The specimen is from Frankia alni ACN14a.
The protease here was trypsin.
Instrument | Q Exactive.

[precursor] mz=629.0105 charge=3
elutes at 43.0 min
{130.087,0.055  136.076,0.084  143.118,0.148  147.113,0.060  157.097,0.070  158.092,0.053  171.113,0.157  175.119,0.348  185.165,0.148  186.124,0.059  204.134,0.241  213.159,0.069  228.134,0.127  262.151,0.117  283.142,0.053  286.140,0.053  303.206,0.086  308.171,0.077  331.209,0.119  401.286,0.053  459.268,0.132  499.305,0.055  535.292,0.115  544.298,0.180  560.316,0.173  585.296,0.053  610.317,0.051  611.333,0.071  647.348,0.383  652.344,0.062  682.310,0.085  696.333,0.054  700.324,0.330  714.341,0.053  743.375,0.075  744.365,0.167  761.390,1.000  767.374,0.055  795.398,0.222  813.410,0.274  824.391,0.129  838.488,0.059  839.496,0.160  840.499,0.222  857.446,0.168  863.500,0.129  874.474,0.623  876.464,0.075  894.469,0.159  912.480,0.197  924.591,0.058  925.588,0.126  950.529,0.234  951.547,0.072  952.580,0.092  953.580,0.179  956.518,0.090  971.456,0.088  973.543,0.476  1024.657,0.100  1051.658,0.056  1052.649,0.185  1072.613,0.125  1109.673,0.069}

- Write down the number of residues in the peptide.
  Its length is 20 residues.

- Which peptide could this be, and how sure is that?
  {"VAGTAGGADIVVINSTQGVR": "99%"}

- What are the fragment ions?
  143.118: a2
158.092: y1-NH3
171.113: b2
175.119: y1
185.165: internal-IV-CO
213.159: internal-IV
228.134: b3
331.209: y3
459.268: y4
560.316: y5
585.296: b8
647.348: y6
682.310: b9-H2O
700.324: b9
743.375: y7-H2O
744.365: y7-NH3
761.390: y7
795.398: b10-H2O
813.410: b10
857.446: y8-NH3
874.474: y8
894.469: b11-H2O
912.480: b11
956.518: y9-NH3
973.543: y9
1072.613: y10
Probable second peptide in the scan: GVEFGDGFTTAR, 2+, precursor 628.80. Ions: b2 157.097, b3 286.140, y6 652.344, y7 767.374, y8 824.391, y9 971.456